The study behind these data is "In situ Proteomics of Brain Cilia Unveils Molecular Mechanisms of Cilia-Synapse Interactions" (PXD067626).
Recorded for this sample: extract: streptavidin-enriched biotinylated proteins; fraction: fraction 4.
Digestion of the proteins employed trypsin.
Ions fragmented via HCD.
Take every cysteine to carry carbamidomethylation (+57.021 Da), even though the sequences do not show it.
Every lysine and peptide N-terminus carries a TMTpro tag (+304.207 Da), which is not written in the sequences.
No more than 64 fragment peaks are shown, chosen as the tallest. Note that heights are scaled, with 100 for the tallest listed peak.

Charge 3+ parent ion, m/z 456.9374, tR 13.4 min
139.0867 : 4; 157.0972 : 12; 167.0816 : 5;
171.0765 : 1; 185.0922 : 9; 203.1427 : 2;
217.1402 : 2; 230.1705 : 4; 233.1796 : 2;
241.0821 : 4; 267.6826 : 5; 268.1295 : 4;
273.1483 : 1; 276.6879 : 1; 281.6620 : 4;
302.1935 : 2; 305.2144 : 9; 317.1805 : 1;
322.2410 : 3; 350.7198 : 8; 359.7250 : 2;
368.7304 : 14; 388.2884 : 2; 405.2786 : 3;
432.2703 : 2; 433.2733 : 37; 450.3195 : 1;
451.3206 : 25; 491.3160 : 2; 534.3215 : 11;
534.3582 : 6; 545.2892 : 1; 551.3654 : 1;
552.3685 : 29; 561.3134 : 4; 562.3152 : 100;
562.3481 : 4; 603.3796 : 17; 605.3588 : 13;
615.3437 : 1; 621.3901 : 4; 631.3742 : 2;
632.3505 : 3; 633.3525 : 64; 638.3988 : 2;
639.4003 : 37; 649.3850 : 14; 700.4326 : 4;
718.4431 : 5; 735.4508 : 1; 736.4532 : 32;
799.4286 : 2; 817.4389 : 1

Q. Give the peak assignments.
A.
  451.3206 y1 +K
  552.3685 y2 +T
  276.6879 y2²⁺
  639.4003 y3 +S
  736.4532 y4 +P
  368.7304 y4²⁺
  433.2733 b1 +Q
  562.3152 b2 +E
  633.3525 b3 +A
  817.4389 b5 +PS
  534.3582 y2-H2O
  267.6826 y2-H2O²⁺
  621.3901 y3-H2O
  718.4431 y4-H2O
  359.7250 y4-H2O²⁺
  545.2892 b2-NH3
  615.3437 b3-H2O
  799.4286 b5-H2O
  405.2786 a1
  534.3215 a2
  605.3588 a3
  157.0972 int. PS-CO
  167.0816 int. PS-H2O
  185.0922 int. PS
  305.2144 tag ion

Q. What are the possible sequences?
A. QEAPSTK
Certainty: very high
Alternative assignments: none found

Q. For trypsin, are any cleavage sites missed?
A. There are none.

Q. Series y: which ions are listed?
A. y1, y2, y3 and y4.